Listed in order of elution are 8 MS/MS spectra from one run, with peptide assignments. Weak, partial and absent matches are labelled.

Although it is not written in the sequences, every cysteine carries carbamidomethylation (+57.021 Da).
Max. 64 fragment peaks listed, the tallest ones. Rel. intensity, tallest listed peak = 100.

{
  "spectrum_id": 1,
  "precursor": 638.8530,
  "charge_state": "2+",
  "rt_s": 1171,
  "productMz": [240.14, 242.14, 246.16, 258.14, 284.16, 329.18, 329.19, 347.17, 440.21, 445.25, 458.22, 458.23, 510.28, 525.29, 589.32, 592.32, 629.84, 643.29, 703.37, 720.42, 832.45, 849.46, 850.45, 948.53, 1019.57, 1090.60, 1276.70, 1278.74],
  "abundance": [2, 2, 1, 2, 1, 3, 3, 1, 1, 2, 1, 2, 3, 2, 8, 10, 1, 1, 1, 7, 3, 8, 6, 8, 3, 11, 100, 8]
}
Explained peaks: 246.16 y2 +AR | 445.25 y4 +QA | 592.32 y5 +F | 720.42 y6 +K | 849.46 y7 +E | 948.53 y8 +V | 1019.57 y9 +A | 510.28 y9++ | 1090.60 y10 +A | 589.32 y11++ +S | 329.18 b4 | 832.45 b8 | 240.14 b3-H2O | 629.84 precursor-H2O++ | 1276.70 precursor | 347.17 int. FQA
Possible peptides:
* VSAAVEKFQAAR [99%]
Modifications: none
Precursor error: -1.6 ppm
Intensity explained: 85%
Bond coverage: 9 of 11
Order not fixed by the main ion series: Q9-A10, A11-R12

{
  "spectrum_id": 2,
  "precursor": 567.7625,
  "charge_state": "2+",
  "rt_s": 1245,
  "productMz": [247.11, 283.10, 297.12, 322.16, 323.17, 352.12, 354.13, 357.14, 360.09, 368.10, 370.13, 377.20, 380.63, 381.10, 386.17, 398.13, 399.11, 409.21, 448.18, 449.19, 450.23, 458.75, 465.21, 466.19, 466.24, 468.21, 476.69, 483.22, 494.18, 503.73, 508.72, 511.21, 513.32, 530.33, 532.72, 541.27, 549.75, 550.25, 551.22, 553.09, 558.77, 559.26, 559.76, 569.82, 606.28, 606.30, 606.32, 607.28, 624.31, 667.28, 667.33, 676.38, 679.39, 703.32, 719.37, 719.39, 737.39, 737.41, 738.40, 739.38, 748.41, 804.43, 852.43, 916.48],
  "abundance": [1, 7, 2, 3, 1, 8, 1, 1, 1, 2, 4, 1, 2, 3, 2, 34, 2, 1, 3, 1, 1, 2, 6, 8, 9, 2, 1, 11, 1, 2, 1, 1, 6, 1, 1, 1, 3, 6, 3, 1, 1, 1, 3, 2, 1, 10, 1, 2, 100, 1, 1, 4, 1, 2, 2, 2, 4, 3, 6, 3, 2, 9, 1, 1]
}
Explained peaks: 466.24 y3 +QYR | 624.31 y5 +GT | 737.39 y6 +I | 852.43 y7 +D | 398.13 b4 | 511.21 b5 +I | 606.30 y5-H2O | 607.28 y5-NH3 | 719.39 y6-H2O | 503.73 y9-NH3++ | 381.10 b4-NH3 | 494.18 b5-NH3 | 370.13 a4 | 483.22 a5
Possible peptides:
* (pyro)-QGNDIGTQYR [90%]
Modifications: cyclisation to pyroglutamate on the N-terminus
Precursor error: +0.3 ppm
Intensity explained: 59%
Bond coverage: 4 of 9
Order not fixed by the main ion series: Q1-N3, G6-T7, Q8-R10

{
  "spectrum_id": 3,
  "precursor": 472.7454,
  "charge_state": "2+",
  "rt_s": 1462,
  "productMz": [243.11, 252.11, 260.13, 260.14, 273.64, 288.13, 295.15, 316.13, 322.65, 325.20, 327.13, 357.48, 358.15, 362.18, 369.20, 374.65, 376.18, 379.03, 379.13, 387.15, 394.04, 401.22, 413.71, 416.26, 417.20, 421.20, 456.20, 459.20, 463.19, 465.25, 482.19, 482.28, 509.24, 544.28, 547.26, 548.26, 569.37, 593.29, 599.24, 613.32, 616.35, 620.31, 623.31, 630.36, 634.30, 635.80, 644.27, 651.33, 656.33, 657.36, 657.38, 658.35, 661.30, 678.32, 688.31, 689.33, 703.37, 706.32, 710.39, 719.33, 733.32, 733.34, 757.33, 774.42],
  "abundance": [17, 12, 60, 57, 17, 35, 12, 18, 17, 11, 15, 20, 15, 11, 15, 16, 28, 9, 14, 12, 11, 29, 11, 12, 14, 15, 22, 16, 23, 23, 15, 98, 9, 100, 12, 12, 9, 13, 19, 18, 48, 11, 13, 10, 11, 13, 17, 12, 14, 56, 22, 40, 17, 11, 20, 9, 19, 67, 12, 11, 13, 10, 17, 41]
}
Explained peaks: 376.18 y3 +NDK | 544.28 y5 +AP | 657.36 y6 +L | 288.13 b2 +TW | 401.22 b3 +L | 456.20 y4-NH3 | 413.71 y7-NH3++ | 260.14 a2 | 327.13 int. PND
Possible peptides:
* TWLAPNDK [80%]
* another sequence or form [20%]

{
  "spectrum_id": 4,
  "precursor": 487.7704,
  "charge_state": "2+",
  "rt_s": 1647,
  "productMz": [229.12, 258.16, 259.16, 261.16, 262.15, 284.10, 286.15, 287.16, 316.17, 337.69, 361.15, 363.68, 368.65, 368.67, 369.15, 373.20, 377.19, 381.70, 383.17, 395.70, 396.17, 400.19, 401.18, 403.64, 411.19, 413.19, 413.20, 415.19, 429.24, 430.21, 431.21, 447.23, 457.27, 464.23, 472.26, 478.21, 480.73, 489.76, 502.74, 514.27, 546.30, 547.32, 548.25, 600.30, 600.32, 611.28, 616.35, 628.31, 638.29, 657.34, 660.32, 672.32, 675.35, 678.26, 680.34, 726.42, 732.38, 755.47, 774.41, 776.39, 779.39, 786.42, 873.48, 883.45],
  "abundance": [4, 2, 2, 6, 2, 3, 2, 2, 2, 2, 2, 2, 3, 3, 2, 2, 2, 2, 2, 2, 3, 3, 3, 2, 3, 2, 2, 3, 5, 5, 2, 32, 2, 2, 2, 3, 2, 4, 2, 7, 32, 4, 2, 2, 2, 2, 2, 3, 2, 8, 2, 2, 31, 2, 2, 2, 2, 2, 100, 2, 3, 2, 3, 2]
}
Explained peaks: 261.16 y2 +NK | 447.23 y3 +W | 546.30 y4 +V | 675.35 y5 +E | 774.41 y6 +V | 873.48 y7 +V | 429.24 b4 | 430.21 y3-NH3 | 657.34 y5-H2O | 229.12 int. VE | 400.19 int. VWN | 514.27 int. VEVW
Possible peptides:
* TVVEVWNK [99%]
Modifications: none
Precursor error: +3.0 ppm
Intensity explained: 68%
Bond coverage: 6 of 7
Order not fixed by the main ion series: N7-K8

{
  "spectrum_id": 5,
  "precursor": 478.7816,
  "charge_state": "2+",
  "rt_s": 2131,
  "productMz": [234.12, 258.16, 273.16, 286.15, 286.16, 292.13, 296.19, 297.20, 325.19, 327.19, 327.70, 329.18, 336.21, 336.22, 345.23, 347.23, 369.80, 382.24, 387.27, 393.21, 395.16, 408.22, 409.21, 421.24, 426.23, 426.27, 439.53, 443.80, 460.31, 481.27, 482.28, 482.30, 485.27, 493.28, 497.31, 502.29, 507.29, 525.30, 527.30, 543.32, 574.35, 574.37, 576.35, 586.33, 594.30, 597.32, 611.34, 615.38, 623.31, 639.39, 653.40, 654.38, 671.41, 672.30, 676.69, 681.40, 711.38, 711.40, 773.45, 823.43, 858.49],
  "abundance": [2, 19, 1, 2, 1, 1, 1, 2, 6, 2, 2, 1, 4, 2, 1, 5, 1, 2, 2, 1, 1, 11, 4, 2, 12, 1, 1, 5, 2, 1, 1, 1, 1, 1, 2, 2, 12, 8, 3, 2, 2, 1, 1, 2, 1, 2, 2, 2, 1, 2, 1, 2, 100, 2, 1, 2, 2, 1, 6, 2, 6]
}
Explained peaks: 347.23 y3 +TVK | 460.31 y4 +I | 574.35 y5 +N | 671.41 y6 +P | 336.21 y6++ | 286.15 b2 +VW | 711.38 b6 | 653.40 y6-H2O | 654.38 y6-NH3 | 327.70 y6-NH3++ | 258.16 a2 | 325.19 int. PNI | 329.18 int. NIT | 426.23 int. PNIT | 525.30 int. PNITV
Possible peptides:
* VWPNITVK [99%]
Modifications: none
Precursor error: -0.5 ppm
Intensity explained: 61%
Bond coverage: 5 of 7
Order not fixed by the main ion series: V1-W2, V7-K8

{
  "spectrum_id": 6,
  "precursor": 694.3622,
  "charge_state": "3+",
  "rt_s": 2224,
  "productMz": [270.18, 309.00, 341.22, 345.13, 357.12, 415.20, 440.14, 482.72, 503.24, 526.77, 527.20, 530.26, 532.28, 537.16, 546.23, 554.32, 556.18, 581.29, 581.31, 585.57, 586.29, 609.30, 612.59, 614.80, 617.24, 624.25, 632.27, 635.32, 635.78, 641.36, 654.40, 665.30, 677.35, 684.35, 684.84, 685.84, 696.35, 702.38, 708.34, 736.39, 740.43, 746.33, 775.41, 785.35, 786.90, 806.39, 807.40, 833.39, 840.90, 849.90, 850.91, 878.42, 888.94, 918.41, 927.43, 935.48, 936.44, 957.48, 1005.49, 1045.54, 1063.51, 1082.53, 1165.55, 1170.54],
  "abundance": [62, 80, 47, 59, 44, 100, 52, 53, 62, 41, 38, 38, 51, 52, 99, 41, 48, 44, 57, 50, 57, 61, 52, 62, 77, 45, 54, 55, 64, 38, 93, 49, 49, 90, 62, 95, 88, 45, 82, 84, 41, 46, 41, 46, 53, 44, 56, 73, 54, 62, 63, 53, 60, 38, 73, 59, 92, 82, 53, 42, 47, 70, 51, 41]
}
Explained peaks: 677.35 y7 | 878.42 y9 +NS | 1082.53 y11 +FG | 849.90 y19++ | 270.18 b3 +GLV | 740.43 b9 | 918.41 y10-NH3 | 840.90 y19-H2O++
Possible peptides:
* GLVIAAGASATSFGNSGSVSATR [90%]
Modifications: none
Precursor error: +4.7 ppm
Intensity explained: 11%
Bond coverage: 6 of 22
Order not fixed by the main ion series: G1-V3, A5-S9, A10-S12, F13-G14, N15-S16, G17-R23

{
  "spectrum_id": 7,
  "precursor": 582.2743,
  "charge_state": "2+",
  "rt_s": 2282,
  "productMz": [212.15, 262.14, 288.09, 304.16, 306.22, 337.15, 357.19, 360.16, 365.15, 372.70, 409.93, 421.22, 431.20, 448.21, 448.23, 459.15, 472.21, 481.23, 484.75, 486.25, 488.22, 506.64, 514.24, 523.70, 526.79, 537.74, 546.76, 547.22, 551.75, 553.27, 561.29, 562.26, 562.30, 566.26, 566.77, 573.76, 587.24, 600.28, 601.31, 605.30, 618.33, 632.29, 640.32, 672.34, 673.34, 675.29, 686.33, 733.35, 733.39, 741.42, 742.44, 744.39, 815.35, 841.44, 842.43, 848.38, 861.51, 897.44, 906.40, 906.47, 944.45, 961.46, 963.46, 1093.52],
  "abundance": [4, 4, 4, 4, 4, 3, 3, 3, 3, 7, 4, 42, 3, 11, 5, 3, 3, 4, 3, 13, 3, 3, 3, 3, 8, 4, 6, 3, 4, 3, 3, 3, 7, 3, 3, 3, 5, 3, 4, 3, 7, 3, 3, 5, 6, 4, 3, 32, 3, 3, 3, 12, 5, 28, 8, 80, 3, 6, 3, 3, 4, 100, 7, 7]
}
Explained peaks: 262.14 y2 +DK | 448.21 y3 +W | 618.33 y5 +GL | 733.35 y6 +D | 848.38 y7 +D | 961.46 y8 +L | 481.23 y8++ | 546.76 y9++ +M | 431.20 b4 | 537.74 y9-H2O++ | 573.76 precursor-NH3++ | 288.09 int. DDG | 357.19 int. GLW | 360.16 int. MLD
Possible peptides:
* AMLDDGLWDK [99%]
Modifications: none
Precursor error: +1.0 ppm
Intensity explained: 48%
Bond coverage: 7 of 9
Order not fixed by the main ion series: G6-L7, D9-K10

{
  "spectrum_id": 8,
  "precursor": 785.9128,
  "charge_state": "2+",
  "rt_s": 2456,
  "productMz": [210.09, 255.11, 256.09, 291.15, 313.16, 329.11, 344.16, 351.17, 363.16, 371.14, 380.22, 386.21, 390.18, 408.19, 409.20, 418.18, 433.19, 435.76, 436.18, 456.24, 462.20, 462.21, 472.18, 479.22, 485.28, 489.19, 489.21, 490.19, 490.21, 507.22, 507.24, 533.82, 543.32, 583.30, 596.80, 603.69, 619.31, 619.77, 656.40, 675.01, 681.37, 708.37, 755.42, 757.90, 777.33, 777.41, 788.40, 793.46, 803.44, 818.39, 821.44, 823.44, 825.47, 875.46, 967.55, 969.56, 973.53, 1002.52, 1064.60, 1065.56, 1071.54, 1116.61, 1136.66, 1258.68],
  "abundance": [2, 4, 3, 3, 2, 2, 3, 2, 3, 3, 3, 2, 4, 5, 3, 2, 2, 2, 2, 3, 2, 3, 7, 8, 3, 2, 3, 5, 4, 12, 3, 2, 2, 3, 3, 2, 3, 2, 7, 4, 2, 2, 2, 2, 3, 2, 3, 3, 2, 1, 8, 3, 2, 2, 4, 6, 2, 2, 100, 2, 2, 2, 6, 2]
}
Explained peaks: 543.32 y5 | 656.40 y6 +L | 386.21 y7++ +D | 967.55 y9 +PV | 1064.60 y10 +P | 436.18 b4 | 507.22 b5 +A | 255.11 b3-H2O | 256.09 b3-NH3 | 489.21 b5-H2O | 490.19 b5-NH3 | 479.22 a5
Possible peptides:
* GSQYAPPVDLDALPK [90%]
Modifications: none
Precursor error: +4.6 ppm
Intensity explained: 52%
Bond coverage: 6 of 14
Order not fixed by the main ion series: G1-Y4, P7-V8, D11-K15

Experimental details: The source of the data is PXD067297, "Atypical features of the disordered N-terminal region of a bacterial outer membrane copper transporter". The sample analysed here came from Caulobacter vibrioides NA1000. The protein sample was treated with trypsin for digestion. Recorded on timsTOF Pro.